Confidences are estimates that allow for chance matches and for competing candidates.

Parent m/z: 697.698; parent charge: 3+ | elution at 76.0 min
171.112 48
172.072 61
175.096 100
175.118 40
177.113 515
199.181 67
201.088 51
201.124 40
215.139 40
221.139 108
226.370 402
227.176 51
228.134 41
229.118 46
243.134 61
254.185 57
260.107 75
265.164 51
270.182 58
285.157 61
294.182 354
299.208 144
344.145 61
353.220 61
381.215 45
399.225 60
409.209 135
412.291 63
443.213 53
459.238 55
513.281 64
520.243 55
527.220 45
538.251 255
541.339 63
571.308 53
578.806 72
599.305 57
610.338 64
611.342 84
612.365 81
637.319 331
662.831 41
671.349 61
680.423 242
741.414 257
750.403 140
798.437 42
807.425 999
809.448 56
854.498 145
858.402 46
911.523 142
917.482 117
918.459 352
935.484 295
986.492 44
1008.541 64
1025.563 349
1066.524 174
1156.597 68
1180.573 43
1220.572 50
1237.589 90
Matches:
1) LK[Carbamidomethyl]LEAELGNMQGLVEDFK - 50%
2) [Carbamidomethyl]-LKLEAELGNMQGLVEDFK - 35%
3) other - 15%
The site of the modification is ambiguous.
Protein match: Keratin, type II cytoskeletal 8 (KRT8, P05787); Location: 159-176; Protein's organism: Homo sapiens; Neutral mass: 2090.072 Da
Identified fragments (top candidate):
mz,ion
171.112,LG internal
172.072,GN internal
201.088,EA internal
201.124,VE-CO internal
215.139,LE-CO internal
229.118,VE internal
243.134,LE internal
260.107,MQ internal
270.182,GLV internal
285.157,LGN internal
294.182,y2
299.208,b2
344.145,VED internal
399.225,GLVE internal
409.209,y3
412.291,b3
443.213,LEAE internal
459.238,y8-H2O²⁺
513.281,b9²⁺
520.243,y4-H2O
538.251,y4
541.339,b4
578.806,b10²⁺
637.319,y5
662.831,b12-NH3²⁺
671.349,b12²⁺
741.414,b6
750.403,y6
807.425,y7
854.498,b7
911.523,b8
917.482,y8-H2O
918.459,y8-NH3
935.484,y8
1008.541,b9-NH3
1025.563,b9
1066.524,y9
1156.597,b10
1180.573,y10
1220.572,y11-NH3
1237.589,y11

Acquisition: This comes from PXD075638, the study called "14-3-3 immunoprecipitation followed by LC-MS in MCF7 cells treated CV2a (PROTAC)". In terms of species, the sample is from Homo sapiens. Proteolysis: trypsin. Spectra were recorded on Orbitrap Exploris 480 using HCD fragmentation.